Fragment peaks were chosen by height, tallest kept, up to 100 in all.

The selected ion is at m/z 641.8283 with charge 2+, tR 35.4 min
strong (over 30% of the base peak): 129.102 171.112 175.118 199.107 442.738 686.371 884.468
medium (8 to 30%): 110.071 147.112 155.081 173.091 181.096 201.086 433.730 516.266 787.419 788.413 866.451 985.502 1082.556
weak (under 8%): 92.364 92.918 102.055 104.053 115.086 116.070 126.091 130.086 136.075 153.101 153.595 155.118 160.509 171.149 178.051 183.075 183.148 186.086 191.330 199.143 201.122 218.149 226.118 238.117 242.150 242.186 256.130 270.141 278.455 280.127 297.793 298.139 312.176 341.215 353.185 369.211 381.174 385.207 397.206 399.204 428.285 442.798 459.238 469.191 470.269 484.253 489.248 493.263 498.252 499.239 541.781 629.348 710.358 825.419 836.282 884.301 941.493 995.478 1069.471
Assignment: EAPTPTGLGFHR
Assignment confidence: secure, 99%
Alternative assignments: none close
PTMs: none; Monoisotopic mass: 1281.6466 Da; Explained intensity: 73%; Cleavages seen: 10 of 11; Protein: FlgO domain-containing protein (NITMOv2_1088, A0A0K2G9I6); Position in protein: 186-197; Neutral mass: 1281.642 Da
Ions assigned:
| m/z | ion |
|---|---|
| 102.055 | a1 |
| 110.071 | imm(H) |
| 171.112 | internal GL |
| 173.091 | a2 |
| 175.118 | y1 |
| 181.096 | internal PT-H2O |
| 183.075 | b2-H2O |
| 199.107 | internal PT |
| 201.086 | b2 |
| 238.117 | internal PTG-H2O |
| 256.130 | internal PTG |
| 270.141 | a3 |
| 280.127 | b3-H2O |
| 298.139 | b3 |
| 312.176 | y2 |
| 369.211 | internal PTGL |
| 381.174 | b4-H2O |
| 385.207 | y7-H2O++ |
| 397.206 | internal PTPT |
| 433.730 | y8-H2O++ |
| 442.738 | y8++ |
| 459.238 | y3 |
| 484.253 | y9-H2O++ |
| 493.263 | y9++ |
| 498.252 | y4-H2O |
| 499.239 | y4-NH3 |
| 516.266 | y4 |
| 541.781 | y10++ |
| 629.348 | y5 |
| 686.371 | y6 |
| 787.419 | y7 |
| 866.451 | y8-H2O |
| 884.468 | y8 |
| 985.502 | y9 |
| 1082.556 | y10 |

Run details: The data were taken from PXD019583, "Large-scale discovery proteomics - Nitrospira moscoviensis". The analysed material came from Nitrospira moscoviensis. Sample details: run type: fraction series; strain: M-1; genome: NZ_CP011801.1; material: cells; medium: NOB mineral salts medium with nitrite; setting: membrane bioreactor, steady state; extract: soluble protein fraction, high pH reversed-phase fractionated; fraction: high pH fraction 4. The digesting enzyme was trypsin. Measurements were performed with Q Exactive as the instrument.